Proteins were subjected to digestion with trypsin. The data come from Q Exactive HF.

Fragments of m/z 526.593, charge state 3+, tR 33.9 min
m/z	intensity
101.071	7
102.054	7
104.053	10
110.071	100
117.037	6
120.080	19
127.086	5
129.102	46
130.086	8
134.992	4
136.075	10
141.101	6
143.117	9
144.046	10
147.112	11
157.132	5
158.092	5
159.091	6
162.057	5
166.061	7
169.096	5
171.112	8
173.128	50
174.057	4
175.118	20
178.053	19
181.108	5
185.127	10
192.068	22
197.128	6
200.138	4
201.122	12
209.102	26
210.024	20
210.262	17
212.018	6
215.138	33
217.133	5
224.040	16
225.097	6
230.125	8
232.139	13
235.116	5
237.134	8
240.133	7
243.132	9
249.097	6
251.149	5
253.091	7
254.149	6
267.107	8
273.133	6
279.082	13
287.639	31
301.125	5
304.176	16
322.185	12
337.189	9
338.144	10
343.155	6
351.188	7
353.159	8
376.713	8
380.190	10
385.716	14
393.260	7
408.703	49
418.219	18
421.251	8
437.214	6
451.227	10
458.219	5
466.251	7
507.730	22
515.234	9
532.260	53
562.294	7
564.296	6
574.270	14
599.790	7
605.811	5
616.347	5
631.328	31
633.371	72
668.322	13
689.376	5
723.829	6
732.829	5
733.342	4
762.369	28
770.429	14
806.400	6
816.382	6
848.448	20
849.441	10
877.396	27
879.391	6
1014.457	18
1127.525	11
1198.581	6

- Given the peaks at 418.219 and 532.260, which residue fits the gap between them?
  The residue mass of asparagine (N) is 114.043, which matches the gap of 114.041.

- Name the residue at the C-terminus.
  That is arginine (R).

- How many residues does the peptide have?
  Residues: 13.

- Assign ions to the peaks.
  175.12 [y_1 +R] | 232.14 [y_2 +G] | 418.22 [y_3 +W] | 532.26 [y_4 +N] | 631.33 [y_5 +V] | 762.37 [y_6 +M] | 877.40 [y_7 +D] | 1014.46 [y_8 +H] | 507.73 [y_8²⁺] | 1127.53 [y_9 +L] | 1198.58 [y_10 +A] | 599.79 [y_10²⁺] | 668.32 [y_11²⁺ +H] | 243.13 [b_2 +LE] | 380.19 [b_3 +H] | 451.23 [b_4 +A] | 351.19 [b_6²⁺ +LH] | 408.70 [b_7²⁺ +D] | 158.09 [y_1-NH3] | 515.23 [y_4-NH3] | 723.83 [y_12-H2O²⁺] | 215.14 [a_2] | 322.19 [internal-HAL] | 338.14 [internal-EHA] | 437.21 [internal-ALHD] | 102.05 [imm. E] | 104.05 [imm. M] | 110.07 [imm. H] | 159.09 [imm. W]

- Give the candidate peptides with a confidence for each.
  LEHALHDMVNWGR
Match probability: 0.99
Competing matches: n/a